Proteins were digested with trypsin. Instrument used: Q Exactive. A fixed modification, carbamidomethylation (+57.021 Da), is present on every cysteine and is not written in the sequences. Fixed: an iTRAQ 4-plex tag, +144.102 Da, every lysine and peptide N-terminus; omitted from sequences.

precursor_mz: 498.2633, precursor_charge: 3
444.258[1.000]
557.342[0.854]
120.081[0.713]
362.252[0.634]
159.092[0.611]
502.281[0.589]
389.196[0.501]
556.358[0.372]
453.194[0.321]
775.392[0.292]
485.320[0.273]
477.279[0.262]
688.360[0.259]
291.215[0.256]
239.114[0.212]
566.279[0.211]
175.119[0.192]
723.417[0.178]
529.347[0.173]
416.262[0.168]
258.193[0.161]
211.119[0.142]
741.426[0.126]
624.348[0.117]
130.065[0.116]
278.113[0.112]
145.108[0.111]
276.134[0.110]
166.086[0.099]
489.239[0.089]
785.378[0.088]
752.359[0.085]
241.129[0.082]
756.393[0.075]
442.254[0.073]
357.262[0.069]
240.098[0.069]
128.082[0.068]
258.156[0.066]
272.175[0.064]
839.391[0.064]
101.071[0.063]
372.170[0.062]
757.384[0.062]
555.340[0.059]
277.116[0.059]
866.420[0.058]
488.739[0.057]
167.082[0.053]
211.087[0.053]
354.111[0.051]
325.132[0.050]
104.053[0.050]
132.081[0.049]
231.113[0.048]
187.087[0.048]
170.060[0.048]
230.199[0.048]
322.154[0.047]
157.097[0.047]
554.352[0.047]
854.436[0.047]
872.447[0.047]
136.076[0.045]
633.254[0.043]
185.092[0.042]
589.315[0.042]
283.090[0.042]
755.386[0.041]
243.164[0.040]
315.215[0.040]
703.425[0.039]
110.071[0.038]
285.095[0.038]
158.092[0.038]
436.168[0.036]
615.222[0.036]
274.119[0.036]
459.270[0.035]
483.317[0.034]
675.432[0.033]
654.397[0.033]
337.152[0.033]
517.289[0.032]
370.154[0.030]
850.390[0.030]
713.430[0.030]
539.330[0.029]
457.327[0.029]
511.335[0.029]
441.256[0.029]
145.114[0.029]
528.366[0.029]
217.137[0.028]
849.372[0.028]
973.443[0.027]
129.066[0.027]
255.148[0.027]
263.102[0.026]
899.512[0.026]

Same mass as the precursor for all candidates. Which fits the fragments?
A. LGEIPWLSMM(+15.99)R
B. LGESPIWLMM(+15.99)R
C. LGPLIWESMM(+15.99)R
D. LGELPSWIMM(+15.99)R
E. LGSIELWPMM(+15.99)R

The peptide is LGELPSWIMM(+15.99)R (D). How many b and y ions does each candidate match? 9 for A, 9 for B, 5 for C, 12 for D and 5 for E.

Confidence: probable
Alternative assignments: LGELPSWIM(+15.99)MR - outside chance
Matched peaks under the best match:
104.053	immonium M
145.108	tag ion
158.092	y1-NH3
159.092	immonium W
175.119	y1
230.199	a1
258.156	y2-CH4SO
258.193	b1
315.215	b2
322.154	y2
389.196	y3-CH4SO
416.262	a3
436.168	y3-NH3
444.258	b3
453.194	y3
502.281	y4-CH4SO
529.347	a4
539.330	b4-H2O
557.342	b4
566.279	y4
654.397	b5
688.360	y5-CH4SO
713.430	a6
723.417	b6-H2O
741.426	b6
752.359	y5
775.392	y6-CH4SO
839.391	y6
872.447	y7-CH4SO